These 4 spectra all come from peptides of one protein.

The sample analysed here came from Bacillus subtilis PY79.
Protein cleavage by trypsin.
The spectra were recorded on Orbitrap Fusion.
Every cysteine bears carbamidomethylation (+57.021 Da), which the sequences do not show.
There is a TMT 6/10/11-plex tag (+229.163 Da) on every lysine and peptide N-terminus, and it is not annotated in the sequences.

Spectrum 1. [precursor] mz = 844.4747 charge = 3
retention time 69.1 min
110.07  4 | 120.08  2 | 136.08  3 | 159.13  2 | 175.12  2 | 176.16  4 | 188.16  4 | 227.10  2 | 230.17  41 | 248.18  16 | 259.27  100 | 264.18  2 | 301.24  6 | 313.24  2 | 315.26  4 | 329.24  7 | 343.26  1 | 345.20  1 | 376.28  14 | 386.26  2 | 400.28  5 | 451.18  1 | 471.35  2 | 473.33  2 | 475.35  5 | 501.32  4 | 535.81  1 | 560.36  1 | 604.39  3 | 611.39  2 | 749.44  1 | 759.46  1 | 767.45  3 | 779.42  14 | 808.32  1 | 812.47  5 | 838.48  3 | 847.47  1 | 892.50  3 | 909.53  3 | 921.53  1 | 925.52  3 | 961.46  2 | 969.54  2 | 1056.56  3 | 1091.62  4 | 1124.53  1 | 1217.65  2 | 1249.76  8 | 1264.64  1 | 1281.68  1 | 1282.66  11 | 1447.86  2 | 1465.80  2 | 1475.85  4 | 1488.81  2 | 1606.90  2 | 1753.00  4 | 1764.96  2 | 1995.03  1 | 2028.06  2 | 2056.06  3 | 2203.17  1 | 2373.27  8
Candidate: VATYDLKPEMSAYEVK (confidence 99%)
Ions assigned:
imm Y 136.08
whole tag 230.17
a1 301.24
b1 329.24
y1 376.28
b2 400.28
internal-ATYD 451.18
a3 473.33
y2 475.35
b3 501.32
y3 604.39
y4-H2O 749.44
y4 767.45
b5 779.42
y5 838.48
b11++ 847.47
b6 892.50
y6 925.52
y7 1056.56
b7 1249.76
y9-H2O 1264.64
y9 1282.66
a9 1447.86
b9 1475.85
b10 1606.90
y11 1753.00
b12 1764.96
y15 2203.17

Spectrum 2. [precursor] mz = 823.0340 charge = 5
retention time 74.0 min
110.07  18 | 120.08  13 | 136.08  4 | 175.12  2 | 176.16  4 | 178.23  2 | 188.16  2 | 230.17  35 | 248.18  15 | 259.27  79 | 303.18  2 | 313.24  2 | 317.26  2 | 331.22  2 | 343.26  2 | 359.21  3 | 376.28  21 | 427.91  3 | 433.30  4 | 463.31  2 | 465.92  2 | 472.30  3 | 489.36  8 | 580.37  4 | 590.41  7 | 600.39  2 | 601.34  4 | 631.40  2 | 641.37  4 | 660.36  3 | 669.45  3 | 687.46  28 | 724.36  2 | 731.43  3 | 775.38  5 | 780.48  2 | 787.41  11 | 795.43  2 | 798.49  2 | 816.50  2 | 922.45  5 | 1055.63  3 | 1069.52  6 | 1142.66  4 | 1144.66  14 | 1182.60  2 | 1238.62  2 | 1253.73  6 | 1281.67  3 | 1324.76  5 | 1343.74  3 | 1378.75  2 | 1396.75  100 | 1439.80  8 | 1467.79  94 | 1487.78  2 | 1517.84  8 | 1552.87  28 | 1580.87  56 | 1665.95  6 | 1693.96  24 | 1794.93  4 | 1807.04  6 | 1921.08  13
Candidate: EIEADKHDAIILNFANPDM[+15.9949]VGHSGM[+15.9949]VEPTIK (confidence 99%)
Ions assigned:
imm H 110.07
imm F 120.08
whole tag 230.17
a1 331.22
b1 359.21
y1 376.28
b7+++ 427.91
b2 472.30
y2 489.36
y3 590.41
b3 601.34
b7++ 641.37
y4-H2O 669.45
y4 687.46
b5 787.41
y5-H2O 798.49
y5 816.50
y8-CH4SO 1055.63
y9-CH4SO 1142.66
b6 1144.66
b8-H2O 1378.75
b8 1396.75
a9 1439.80
b9 1467.79
a10 1552.87
b10 1580.87
a11 1665.95
b11 1693.96
y15-CH4SO 1794.93
b12 1807.04
b13 1921.08

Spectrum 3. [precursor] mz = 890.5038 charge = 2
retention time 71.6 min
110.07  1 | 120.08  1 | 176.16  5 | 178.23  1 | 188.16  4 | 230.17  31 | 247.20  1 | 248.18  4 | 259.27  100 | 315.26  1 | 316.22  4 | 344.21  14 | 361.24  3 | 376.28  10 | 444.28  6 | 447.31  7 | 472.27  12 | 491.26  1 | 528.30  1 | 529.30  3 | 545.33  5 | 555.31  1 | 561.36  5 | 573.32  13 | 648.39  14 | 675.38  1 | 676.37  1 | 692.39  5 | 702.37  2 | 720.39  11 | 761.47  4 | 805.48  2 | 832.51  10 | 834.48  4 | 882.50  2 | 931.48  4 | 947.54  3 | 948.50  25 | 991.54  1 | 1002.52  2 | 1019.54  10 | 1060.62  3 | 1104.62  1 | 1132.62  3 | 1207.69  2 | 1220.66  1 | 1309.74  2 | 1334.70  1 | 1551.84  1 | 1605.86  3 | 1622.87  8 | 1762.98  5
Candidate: NQTFLDAISNAK (confidence 99%)
Ions assigned:
imm F 120.08
whole tag 230.17
a1 316.22
b1 344.21
y1 376.28
a2 444.28
y2 447.31
b2 472.27
a3 545.33
b3-H2O 555.31
y3 561.36
b3 573.32
y4 648.39
a4 692.39
b4-H2O 702.37
b4 720.39
y5 761.47
y6 832.51
b6-NH3 931.48
y7 947.54
b6 948.50
a7 991.54
b7-NH3 1002.52
b7 1019.54
y8 1060.62
a8 1104.62
b8 1132.62
y9 1207.69

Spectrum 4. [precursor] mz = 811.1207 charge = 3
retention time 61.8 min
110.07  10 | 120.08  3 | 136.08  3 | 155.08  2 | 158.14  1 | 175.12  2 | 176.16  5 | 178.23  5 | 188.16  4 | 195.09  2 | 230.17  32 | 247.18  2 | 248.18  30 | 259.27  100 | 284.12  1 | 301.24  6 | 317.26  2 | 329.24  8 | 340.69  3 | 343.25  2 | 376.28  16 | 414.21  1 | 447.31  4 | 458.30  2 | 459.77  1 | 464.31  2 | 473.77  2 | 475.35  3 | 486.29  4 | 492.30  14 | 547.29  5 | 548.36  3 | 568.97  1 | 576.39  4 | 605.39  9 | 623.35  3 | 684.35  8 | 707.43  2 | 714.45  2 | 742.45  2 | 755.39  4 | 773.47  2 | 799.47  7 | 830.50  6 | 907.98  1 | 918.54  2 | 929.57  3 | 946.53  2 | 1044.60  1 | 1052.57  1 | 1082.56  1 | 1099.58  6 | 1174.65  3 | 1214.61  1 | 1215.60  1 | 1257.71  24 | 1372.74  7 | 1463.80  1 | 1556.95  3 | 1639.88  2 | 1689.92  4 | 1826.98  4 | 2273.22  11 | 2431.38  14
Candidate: VYIHGFLDGRDVGPQTAK (confidence 99%)
Ions assigned:
imm H 110.07
imm F 120.08
imm Y 136.08
whole tag 230.17
a1 301.24
b1 329.24
y1 376.28
internal-YIH 414.21
y2 447.31
a2 464.31
b6++ 473.77
b2 492.30
y3 548.36
b3 605.39
a4 714.45
b4 742.45
y5 773.47
b5 799.47
y6 830.50
a6 918.54
y7 929.57
b6 946.53
y8 1044.60
b8 1174.65
y10 1257.71
y11 1372.74
y14 1689.92
y15 1826.98

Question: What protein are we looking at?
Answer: 2,3-bisphosphoglycerate-independent phosphoglycerate mutase (gpmI, P39773).

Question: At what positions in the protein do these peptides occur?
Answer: NQTFLDAISNAK (94-105), VYIHGFLDGRDVGPQTAK (144-161), VATYDLKPEMSAYEVK (365-380), EIEADKHDAIILNFANPDMVGHSGMVEPTIK (386-416).

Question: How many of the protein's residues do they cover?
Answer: They cover 77 of 511 residues (15%).